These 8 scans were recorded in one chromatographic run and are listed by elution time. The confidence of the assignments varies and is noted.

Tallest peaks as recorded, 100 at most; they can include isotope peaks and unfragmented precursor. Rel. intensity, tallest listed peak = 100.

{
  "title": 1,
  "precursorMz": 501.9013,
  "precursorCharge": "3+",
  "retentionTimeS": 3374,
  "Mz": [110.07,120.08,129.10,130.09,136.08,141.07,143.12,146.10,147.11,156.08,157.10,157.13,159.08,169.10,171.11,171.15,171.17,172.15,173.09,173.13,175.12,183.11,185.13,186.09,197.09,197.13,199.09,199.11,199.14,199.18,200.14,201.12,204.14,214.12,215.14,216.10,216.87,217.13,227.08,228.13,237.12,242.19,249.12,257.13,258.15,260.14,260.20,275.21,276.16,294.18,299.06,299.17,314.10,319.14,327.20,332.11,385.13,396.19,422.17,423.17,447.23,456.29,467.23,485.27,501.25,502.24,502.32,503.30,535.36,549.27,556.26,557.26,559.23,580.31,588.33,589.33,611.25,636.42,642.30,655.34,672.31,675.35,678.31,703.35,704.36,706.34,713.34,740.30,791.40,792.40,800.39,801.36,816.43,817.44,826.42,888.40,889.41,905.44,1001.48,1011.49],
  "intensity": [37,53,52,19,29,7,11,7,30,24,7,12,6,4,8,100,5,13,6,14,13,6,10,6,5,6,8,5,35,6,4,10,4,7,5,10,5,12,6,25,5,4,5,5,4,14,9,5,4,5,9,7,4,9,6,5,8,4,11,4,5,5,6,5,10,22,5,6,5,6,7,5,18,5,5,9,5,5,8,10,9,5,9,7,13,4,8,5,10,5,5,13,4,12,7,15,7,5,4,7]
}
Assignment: unassigned

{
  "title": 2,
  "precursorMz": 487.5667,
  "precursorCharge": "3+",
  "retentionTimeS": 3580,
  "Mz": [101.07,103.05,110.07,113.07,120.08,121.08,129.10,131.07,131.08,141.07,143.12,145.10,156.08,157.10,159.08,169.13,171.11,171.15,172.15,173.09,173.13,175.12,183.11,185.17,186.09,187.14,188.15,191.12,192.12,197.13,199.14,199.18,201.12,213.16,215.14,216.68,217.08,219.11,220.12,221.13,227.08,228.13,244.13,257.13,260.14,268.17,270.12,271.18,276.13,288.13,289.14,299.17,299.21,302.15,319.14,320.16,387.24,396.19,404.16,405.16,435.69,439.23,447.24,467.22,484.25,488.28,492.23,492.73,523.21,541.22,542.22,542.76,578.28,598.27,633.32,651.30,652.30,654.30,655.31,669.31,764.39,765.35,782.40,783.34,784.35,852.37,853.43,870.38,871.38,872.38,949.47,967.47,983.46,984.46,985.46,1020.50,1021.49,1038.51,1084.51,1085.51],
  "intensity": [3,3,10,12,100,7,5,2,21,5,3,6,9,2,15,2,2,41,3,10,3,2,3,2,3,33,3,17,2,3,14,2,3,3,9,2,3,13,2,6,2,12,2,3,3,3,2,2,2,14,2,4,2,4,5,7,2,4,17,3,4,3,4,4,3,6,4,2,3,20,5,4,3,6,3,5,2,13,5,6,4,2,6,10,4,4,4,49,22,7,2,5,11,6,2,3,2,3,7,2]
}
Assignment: GTFATLSELHC[Carbamidomethyl]D[Dehydrated]K
Estimated probability: 0.90
Intensity explained: 69%
Marked peaks: imm. H 110.07; imm. F 120.08; imm. F M+1 121.08; y1-18 129.10; a2 131.08; b2-18 141.07; internal AT-28 145.10; b2 159.08; internal AT 173.09; internal LS-28 173.13; internal LS-18 183.11; internal TL-28 187.14; internal TL-28 M+1 188.15; internal FA-28 191.12; internal FA-28 M+1 192.12; internal TL-18 197.13; internal LS 201.12; internal TL 215.14; internal SE 217.08; internal FA 219.11; internal FA M+1 220.12; y2 244.13; b3-18 288.13; b3-18 M+1 289.14; internal TFA-18 302.15; y5-17^2+ 319.14; internal TFA 320.16; y3 404.16; y3 M+1 405.16; y7^2+ 435.69; internal SELH 467.22; y8^2+ 492.23; y8^2+ M+1 492.73; y4-18 523.21; y4 541.22; y4 M+1 542.22; y9^2+ 542.76; y10^2+ 578.28; y5 654.30; y5 M+1 655.31; y6 783.34; y6 M+1 784.35; y7-18 852.37; y7 870.38; y7 M+1 871.38; y7 M+2 872.38; y8 983.46; y8 M+1 984.46; y8 M+2 985.46; y9 1084.51; y9 M+1 1085.51

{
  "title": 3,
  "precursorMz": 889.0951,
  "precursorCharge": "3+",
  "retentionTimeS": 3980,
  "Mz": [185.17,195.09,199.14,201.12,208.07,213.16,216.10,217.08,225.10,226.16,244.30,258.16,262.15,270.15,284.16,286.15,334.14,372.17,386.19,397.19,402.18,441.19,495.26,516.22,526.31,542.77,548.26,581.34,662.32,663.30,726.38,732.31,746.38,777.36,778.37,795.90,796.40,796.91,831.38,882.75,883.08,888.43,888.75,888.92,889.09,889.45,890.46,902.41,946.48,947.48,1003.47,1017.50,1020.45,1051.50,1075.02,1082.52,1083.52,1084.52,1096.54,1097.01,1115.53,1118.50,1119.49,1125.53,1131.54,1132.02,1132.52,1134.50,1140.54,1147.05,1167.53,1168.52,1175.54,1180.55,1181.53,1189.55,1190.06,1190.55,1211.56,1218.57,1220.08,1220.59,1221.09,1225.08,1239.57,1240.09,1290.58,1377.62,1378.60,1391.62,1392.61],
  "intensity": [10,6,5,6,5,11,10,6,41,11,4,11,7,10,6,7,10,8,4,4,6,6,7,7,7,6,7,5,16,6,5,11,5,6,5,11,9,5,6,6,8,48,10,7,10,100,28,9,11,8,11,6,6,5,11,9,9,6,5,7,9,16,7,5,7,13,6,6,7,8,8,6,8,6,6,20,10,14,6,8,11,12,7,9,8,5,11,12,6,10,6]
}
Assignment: NTLYLNMNSLRPEDTAVYYC[Carbamidomethyl]AR with an M+1 precursor
Estimated probability: 0.90
Intensity explained: 11%
Marked peaks: y3-17^2+ 195.09; b2 216.10; y5 732.31; y6 831.38; p-18^3+ 882.75; p^3+ 888.75; p^3+ M+1 889.09; y7 902.41; y8 1003.47; y9 1118.50; y20^2+ 1225.08

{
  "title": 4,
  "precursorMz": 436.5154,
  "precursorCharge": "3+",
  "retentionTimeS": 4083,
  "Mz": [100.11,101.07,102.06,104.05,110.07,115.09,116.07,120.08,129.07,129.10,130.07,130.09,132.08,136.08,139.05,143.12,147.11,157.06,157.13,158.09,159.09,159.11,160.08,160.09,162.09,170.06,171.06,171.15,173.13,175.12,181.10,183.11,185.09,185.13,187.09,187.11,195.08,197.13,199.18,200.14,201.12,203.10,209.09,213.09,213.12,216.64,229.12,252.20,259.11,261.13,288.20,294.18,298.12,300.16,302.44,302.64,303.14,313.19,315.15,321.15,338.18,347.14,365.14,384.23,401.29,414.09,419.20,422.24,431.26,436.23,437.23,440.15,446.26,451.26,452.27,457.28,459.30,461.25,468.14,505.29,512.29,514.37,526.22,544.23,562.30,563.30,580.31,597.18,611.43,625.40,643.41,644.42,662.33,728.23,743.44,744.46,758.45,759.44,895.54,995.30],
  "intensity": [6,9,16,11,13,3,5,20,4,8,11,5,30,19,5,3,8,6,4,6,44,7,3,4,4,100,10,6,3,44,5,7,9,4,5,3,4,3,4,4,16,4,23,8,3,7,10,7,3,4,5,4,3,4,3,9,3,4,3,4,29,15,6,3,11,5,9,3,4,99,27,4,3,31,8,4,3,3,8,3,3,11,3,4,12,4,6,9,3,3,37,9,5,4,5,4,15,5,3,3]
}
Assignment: WQEEMELYR with an aluminium ion in place of three protons (+23.958 Da); the site is not settled
Estimated probability: 0.90
Marked peaks: imm. Q 101.07; imm. E 102.06; imm. M 104.05; imm. Y 136.08; y1-17 158.09; imm. W 159.09; imm. W M+1 160.09; y1 175.12; b2-17 298.12; b2 315.15; y2-17 321.15; y2 338.18; internal E[Cation:Al]EM 414.09; a3 440.15; y3 451.26; y3 M+1 452.27; b3 468.14; y4-18 562.30; y4-18 M+1 563.30; y4 580.31; b4 597.18; b5 728.23

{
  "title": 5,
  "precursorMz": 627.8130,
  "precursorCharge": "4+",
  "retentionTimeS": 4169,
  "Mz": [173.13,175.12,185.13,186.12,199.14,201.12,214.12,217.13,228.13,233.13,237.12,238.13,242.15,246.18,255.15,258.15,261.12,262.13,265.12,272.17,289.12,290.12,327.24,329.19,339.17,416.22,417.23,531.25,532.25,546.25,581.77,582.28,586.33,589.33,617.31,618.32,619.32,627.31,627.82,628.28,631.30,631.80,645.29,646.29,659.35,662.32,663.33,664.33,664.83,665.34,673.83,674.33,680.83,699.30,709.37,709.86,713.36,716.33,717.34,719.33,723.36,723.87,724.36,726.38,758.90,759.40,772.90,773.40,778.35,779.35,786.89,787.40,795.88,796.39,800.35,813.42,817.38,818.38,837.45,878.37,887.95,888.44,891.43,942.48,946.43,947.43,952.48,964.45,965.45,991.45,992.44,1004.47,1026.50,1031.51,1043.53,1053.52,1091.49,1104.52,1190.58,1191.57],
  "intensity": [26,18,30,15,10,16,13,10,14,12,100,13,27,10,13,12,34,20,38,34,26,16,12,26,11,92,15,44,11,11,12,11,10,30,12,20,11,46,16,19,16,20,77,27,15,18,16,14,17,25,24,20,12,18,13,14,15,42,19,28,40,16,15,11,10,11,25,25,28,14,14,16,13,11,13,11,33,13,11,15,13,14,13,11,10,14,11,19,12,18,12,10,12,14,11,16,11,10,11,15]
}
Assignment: ALGISPFHEH[Carbamidomethyl]AEVVFTANDSGPR
Estimated probability: 0.45
Other possibilities: ALGISPFHEHAE[Carbamidomethyl]VVFTANDSGPR - 0.15; ALGISPFH[Carbamidomethyl]EHAEVVFTANDSGPR - 0.10
The site of the modification is ambiguous.
Marked peaks (best match): y1 175.12; b2 185.13; b3 242.15; y2-17 255.15; internal GIS 258.15; y2 272.17; y3 329.19; y4 416.22; y4 M+1 417.23; y5 531.25; y5 M+1 532.25; y6 645.29; y6 M+1 646.29; b12-18^2+ 664.83; b12-18^2+ M+1 665.34; b12^2+ 673.83; b12^2+ M+1 674.33; y7-17 699.30; y7 716.33; y7 M+1 717.34; b13^2+ 723.36; b13^2+ M+1 723.87; b14^2+ 772.90; b14^2+ M+1 773.40; y8-17 800.35; y8 817.38; y8 M+1 818.38; b16-18^2+ 887.95; b16-18^2+ M+1 888.44; y9-18 946.43; y9-17 947.43; b9 952.48; y9 964.45; y9 M+1 965.45

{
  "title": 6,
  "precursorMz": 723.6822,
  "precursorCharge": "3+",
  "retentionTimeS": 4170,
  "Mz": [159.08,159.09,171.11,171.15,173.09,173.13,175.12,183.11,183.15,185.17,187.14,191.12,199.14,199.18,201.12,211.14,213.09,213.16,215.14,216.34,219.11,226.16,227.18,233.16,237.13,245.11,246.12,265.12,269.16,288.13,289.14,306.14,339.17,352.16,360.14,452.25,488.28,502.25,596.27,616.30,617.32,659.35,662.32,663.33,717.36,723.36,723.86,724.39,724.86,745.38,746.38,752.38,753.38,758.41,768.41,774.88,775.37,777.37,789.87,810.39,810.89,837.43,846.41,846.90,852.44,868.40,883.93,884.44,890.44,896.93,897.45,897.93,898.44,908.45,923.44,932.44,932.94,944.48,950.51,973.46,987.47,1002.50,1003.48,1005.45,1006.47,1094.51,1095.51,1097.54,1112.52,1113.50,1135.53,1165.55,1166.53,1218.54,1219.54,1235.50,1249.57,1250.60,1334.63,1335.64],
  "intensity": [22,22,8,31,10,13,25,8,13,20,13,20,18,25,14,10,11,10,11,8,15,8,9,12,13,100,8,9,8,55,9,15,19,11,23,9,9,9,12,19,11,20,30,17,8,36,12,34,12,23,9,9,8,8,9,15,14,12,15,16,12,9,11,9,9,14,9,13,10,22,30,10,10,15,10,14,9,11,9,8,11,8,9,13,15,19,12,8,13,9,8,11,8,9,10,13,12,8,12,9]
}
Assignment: GTFATLSELHC[Carbamidomethyl]DKLHVDPE
Estimated probability: 0.99
Intensity explained: 29%
Marked peaks: b2 159.08; y2 245.11; y2 M+1 246.12; b3-18 288.13; b3-18 M+1 289.14; b3 306.14; internal HVD 352.16; y3 360.14; y5 596.27; y13^2+ 789.87; y7 837.43; y14^2+ 846.41; y14^2+ M+1 846.90; y15^2+ 896.93; y16-18^2+ 923.44; y16^2+ 932.44; y16^2+ M+1 932.94; b18-18^2+ 1002.50; y9-18 1094.51; y9-18 M+1 1095.51; y9 1112.52; y10 1249.57

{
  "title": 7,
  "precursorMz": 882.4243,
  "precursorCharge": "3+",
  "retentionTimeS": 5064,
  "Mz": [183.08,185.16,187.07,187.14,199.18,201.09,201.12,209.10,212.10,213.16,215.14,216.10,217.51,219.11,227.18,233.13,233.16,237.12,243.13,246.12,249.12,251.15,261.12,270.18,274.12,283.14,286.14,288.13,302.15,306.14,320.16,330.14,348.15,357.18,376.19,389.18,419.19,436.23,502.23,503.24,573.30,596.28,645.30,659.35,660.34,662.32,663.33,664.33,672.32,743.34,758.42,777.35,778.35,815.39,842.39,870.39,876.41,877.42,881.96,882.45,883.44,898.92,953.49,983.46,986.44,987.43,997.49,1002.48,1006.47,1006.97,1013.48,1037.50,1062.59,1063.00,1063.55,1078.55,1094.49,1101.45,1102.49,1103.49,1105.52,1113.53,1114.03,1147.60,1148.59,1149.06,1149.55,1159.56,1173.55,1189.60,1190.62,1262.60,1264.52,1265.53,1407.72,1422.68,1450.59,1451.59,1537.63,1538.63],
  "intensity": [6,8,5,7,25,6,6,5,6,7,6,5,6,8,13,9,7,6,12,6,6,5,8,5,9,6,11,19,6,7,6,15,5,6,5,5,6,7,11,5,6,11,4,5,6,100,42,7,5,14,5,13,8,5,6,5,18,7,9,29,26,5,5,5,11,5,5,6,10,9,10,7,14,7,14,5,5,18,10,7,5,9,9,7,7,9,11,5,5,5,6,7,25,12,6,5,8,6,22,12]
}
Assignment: GTFSQLSELH[Oxidation]C[Carbamidomethyl]DKLHVDPENFR
Estimated probability: 0.30
Marked peaks: y4^2+ 283.14; b3-18 288.13; b3 306.14; y6^2+ 389.18; y3 436.23; y5-17 645.30; y5 662.32; y5 M+1 663.33; y5 M+2 664.33; y6 777.35; y6 M+1 778.35; y7 876.41; b17-18^2+ 983.46; y16^2+ 1006.47; y16^2+ M+1 1006.97; y8 1013.48; y17^2+ 1063.00; b19^2+ 1105.52

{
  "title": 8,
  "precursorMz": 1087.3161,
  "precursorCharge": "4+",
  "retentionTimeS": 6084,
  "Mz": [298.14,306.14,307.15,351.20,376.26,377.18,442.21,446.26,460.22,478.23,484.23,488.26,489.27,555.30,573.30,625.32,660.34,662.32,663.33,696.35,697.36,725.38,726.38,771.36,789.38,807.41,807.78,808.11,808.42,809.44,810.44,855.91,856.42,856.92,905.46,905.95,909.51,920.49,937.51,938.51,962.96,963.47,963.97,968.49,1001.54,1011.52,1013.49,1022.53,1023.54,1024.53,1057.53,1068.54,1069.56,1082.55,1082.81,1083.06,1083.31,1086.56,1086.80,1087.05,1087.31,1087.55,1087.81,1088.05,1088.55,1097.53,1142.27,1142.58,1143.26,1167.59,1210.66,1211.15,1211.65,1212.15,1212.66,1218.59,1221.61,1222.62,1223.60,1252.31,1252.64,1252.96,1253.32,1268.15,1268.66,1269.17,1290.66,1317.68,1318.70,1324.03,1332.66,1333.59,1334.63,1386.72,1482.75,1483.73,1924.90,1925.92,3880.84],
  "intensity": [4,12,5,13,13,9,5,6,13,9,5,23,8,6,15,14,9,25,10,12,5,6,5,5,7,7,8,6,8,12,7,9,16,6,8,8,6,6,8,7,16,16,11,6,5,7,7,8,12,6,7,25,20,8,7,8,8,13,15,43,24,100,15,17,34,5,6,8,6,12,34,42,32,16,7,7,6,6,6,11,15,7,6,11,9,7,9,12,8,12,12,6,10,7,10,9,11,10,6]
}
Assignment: GTFATLSELHC[Carbamidomethyl]DKLHVDPENFRLLGNVLVC[Carbamidomethyl]VLAHHFGK with an M+2 precursor
Estimated probability: 0.90
Intensity explained: 62%
Marked peaks: b3 306.14; b3 M+1 307.15; y3 351.20; b4 377.18; b5-18 460.22; b5 478.23; y4 488.26; y4 M+1 489.27; y15^3+ 555.30; b6-18 573.30; y5 625.32; b7-18 660.34; y6 696.35; y6 M+1 697.36; b8-18 789.38; y7 809.44; y7 M+1 810.44; b15^2+ 855.91; b15^2+ M+1 856.42; b15^2+ M+2 856.92; b16^2+ 905.46; b17^2+ 962.96; b17^2+ M+1 963.47; b17^2+ M+2 963.97; b10 1057.53; y9 1068.54; y9 M+1 1069.56; p-17^4+ 1082.55; p-17^4+ M+1 1082.81; p-17^4+ M+2 1083.06; p-17^4+ M+3 1083.31; p^4+ 1086.80; p^4+ M+1 1087.05; p^4+ M+2 1087.31; p^4+ M+3 1087.55; y29^3+ 1142.27; y10 1167.59; y21^2+ 1210.66; y21^2+ M+1 1211.15; y21^2+ M+2 1211.65; y21^2+ M+3 1212.15; y22^2+ 1268.15; y22^2+ M+1 1268.66; y22^2+ M+2 1269.17; y23^2+ 1317.68; b23-17^2+ 1332.66; b17 1924.90

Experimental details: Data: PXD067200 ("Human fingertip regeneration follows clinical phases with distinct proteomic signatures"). Species: Homo sapiens. Protease for the digest: trypsin. Source instrument: Q Exactive HF.